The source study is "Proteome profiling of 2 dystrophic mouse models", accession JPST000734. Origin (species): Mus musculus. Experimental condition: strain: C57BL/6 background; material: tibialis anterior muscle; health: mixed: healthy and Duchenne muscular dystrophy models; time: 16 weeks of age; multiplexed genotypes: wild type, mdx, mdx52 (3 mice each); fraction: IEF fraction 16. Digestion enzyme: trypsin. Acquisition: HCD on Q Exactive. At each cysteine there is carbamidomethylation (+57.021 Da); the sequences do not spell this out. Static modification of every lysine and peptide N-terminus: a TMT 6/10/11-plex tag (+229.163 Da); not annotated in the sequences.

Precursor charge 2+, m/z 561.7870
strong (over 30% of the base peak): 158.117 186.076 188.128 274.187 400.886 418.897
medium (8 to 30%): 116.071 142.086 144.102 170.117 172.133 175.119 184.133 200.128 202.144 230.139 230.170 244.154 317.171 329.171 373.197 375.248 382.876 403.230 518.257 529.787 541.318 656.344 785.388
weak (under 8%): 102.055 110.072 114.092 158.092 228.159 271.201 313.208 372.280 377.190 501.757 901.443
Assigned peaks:
m/z 102.06: E immonium
m/z 158.09: y1-NH3
m/z 175.12: y1
m/z 230.17: cleaved tag
m/z 274.19: y2
m/z 403.23: y3
m/z 518.26: y4
m/z 529.79: p-CH4SO^2
m/z 541.32: b3-CH4SO
m/z 656.34: b4-CH4SO
m/z 785.39: b5-CH4SO
Best candidate: M[Oxidation]IDDEVR - 90%
Modified residues: oxidation on M1 | Chemical formula: C43[13C]4H80N11[15N]O17S | Monoisotopic mass: 1121.5590 Da | Mass error: +0.4 ppm | Explained intensity: 26% | Bonds covered: 4 of 6 | Protein match: Mitochondrial inner membrane m-AAA protease component AFG3L2 (Afg3l2, Q8JZQ2) | Location: 695-701 | Taxon: Mus musculus | Measured neutral mass: 1121.559 Da